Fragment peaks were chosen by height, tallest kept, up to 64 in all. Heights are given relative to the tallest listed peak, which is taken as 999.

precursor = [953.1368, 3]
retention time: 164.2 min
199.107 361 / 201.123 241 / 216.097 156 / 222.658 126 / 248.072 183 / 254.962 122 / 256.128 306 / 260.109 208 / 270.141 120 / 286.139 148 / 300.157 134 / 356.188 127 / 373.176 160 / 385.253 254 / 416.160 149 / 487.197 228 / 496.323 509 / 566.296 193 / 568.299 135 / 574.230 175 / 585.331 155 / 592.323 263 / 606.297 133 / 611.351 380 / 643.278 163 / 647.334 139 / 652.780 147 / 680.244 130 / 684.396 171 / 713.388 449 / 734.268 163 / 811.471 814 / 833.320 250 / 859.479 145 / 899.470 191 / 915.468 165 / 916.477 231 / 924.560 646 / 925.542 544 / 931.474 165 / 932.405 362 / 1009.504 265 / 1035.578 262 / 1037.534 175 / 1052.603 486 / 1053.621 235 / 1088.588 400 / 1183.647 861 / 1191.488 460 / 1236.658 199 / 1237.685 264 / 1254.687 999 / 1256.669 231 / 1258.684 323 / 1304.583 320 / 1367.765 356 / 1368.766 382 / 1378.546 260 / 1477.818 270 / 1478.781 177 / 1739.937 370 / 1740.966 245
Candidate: GEPTGC(+57.02)ASC(+57.02)VVSDGLLAMQLTVDHLVK (prob. 90%)
Elemental formula: C120H201N33O41S3; Bonds covered: 9 of 26; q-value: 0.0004; Protein: Transcriptional regulator, LacI-family (Rmet_1905, Q1LM42); Protein's organism: Cupriavidus metallidurans
Marked peaks:
a_3+: 256.128
int DGL: 286.139
int PTGC(+57.02): 416.160
int PTGC(+57.02)A: 487.197
y_4+: 496.323
int PTGC(+57.02)AS: 574.230
y_10++: 592.323
y_5+: 611.351
y_12++: 684.396
y_7+: 811.471
y_8+: 924.560
y_9-NH3+: 1035.578
y_9+: 1052.603
y_10+: 1183.647
y_11-H2O+: 1236.658
y_11-NH3+: 1237.685
y_11+: 1254.687
y_12+: 1367.765
y_12+ iso1: 1368.766
y_16+: 1739.937

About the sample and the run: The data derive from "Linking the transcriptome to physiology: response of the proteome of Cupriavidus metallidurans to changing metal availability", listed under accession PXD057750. Origin (species): Cupriavidus metallidurans CH34. Conditions of this sample: medium: Tris-buffered mineral salt medium with sodium gluconate. Proteins were digested with trypsin. Tandem mass spectra were obtained on Orbitrap Exploris 480 by means of HCD fragmentation.